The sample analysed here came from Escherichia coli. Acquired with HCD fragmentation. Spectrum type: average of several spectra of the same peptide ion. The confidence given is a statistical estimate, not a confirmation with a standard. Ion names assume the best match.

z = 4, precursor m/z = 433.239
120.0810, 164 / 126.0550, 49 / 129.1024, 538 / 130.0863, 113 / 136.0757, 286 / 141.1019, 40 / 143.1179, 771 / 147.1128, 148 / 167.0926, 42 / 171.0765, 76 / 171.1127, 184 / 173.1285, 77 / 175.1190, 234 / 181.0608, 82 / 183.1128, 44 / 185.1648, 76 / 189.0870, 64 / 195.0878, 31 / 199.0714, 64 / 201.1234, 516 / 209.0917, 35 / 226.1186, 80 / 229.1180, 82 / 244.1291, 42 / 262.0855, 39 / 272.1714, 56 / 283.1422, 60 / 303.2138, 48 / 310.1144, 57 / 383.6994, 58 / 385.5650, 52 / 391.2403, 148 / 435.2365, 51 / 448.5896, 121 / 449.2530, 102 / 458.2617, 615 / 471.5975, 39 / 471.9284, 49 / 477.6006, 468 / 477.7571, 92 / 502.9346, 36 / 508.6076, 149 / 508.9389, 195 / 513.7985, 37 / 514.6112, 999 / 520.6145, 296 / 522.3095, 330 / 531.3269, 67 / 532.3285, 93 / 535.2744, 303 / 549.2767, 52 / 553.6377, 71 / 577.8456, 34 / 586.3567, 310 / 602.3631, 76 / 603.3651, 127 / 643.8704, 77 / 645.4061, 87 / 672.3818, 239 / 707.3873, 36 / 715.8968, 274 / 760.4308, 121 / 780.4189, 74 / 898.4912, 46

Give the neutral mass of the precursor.
Subtract 1.00728 from the m/z and multiply the result by 4: 1728.927 Da.

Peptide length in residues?
15 residues.

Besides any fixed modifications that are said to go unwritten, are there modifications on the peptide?
None.

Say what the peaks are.
y1 = 175.12 | y4 = 549.28 | y7^2+ = 458.26 | y8^2+ = 522.31 | y9^2+ = 586.36 | y9^3+ = 391.24 | y10^2+ = 643.87 | y11^2+ = 672.38 | y11^3+ = 448.59 | y12^2+ = 715.90 | y12^3+ = 477.60 | y13^2+ = 780.42 | y13^3+ = 520.61 | y14^3+ = 553.64 | b2 = 171.11 | y7-17 = 898.49 | y7-18^2+ = 449.25 | y8-17^2+ = 513.80 | y9-17^2+ = 577.85 | y12-17^2+ = 707.39 | a2 = 143.12 | internal VE-28 = 201.12 | internal VE = 229.12 | internal DK = 244.13

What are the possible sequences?
AVESGDKKPLRTWSR
Reliability: secure
Competing matches: none

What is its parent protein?
Small ribosomal subunit protein uS19 (rpsS, P0A7U3), residues 22 to 36.